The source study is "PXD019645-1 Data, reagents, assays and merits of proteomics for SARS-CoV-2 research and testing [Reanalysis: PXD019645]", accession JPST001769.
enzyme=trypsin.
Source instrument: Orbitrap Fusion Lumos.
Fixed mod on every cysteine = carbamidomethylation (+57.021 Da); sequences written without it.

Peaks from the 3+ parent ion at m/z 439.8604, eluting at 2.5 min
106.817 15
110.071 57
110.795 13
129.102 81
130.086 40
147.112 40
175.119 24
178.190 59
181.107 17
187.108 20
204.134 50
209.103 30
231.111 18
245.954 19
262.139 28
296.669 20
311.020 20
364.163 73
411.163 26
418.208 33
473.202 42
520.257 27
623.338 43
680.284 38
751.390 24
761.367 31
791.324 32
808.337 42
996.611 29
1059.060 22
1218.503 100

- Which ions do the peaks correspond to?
  110.071 = imm(H) | 129.102 = y1-18 | 130.086 = y1-17 | 147.112 = y1 | 181.107 = int(AH-28) | 187.108 = b2 | 204.134 = y2 | 209.103 = int(AH) | 364.163 = y3 | 411.163 = int(SDAH) | 473.202 = y8^2+ | 520.257 = y5 | 680.284 = y6 | 791.324 = y7-17 | 808.337 = y7 | 1218.503 = y11

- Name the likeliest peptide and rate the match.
    VSDAHQCGVCGK - high

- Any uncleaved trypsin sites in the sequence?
  Zero missed sites.